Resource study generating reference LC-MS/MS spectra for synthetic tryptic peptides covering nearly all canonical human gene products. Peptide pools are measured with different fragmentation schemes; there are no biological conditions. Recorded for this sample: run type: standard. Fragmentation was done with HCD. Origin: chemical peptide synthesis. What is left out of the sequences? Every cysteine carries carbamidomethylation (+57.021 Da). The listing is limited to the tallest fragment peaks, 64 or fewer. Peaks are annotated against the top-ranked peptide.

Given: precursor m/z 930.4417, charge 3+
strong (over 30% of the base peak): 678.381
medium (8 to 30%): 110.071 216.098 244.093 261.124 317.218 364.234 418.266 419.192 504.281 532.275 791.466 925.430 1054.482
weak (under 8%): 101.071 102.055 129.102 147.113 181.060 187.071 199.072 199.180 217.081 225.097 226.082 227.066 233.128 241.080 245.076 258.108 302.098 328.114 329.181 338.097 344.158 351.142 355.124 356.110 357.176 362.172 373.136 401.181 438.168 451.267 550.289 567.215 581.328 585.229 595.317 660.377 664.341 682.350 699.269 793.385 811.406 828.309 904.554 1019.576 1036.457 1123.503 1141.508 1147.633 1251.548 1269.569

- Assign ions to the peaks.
  y1 +K 147.113, y3 +GL 317.218, y4 +T 418.266, y5 +Y 581.328, y6 +P 678.381, y7 +I 791.466, y8 +L 904.554, y9 +D 1019.576, y11 +GA 1147.633, b3 +LIH 364.234, b4 +S 451.267, b6 +GS 595.317, b7 +S 682.350, b9 +EN 925.430, b10 +E 1054.482, b11 +S 1141.508, b12 +Q 1269.569, y1-18 129.102, y6-18 660.377, b7-18 664.341, b8-18 793.385, b10-18 1036.457, b11-18 1123.503, b12-18 1251.548, a2 199.180, int. EG 187.071, int. SE-18 199.072, int. SQ 216.098, int. SE 217.081, int. HS 225.097, int. EN-18 226.082, int. ED-18 227.066, int. PY-28 233.128, int. EN 244.093, int. ED 245.076, int. QE 258.108, int. PY 261.124, int. DEG 302.098, int. PYT-18 344.158, int. ENE-18 355.124, int. GADL 357.176, int. PYT 362.172, int. ENE 373.136, int. PYTG 419.192, int. PYTGL 532.275, Q immonium 101.071, E immonium 102.055, H immonium 110.071

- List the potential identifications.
  LIHSGSSENESQEDEGADLIPYTGLK
Match confidence: high, 99%
Lower-ranked matches: none close

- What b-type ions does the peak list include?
  b3, b4, b6, b7, b9, b10, b11 and b12.

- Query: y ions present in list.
  y1, y3, y4, y5, y6, y7, y8, y9 and y11.

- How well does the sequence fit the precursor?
  Computed m/z 930.4419, giving -0.2 ppm error.

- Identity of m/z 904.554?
  That peak, m/z 904.554, is y8: the last 8 residues (LIPYTGLK), charge 1+.